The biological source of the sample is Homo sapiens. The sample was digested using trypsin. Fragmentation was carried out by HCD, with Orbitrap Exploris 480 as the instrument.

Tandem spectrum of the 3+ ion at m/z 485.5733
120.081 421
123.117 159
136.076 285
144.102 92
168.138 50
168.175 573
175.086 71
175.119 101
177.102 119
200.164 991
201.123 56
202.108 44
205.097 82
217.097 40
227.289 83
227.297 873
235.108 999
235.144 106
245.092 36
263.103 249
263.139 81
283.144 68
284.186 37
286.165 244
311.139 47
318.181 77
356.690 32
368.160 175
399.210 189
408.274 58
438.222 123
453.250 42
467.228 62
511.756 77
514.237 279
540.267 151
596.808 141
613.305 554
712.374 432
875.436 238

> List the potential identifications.
DFLGFYVVDSHR (confidence 99%)

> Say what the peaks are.
175.119 → y1 +R
399.210 → y3 +SH
514.237 → y4 +D
613.305 → y5 +V
712.374 → y6 +V
356.690 → y6 2+
875.436 → y7 +Y
438.222 → y7 2+
511.756 → y8 2+ +F
540.267 → y9 2+ +G
596.808 → y10 2+ +L
263.103 → b2 +DF
245.092 → b2-H2O
235.108 → a2
177.102 → int(GF-CO)
205.097 → int(GF)
235.144 → int(YV-CO)
263.139 → int(YV)
283.144 → int(FY-CO)
311.139 → int(FY)
318.181 → int(FLG)
368.160 → int(GFY)
467.228 → int(GFYV)
120.081 → immonium F
136.076 → immonium Y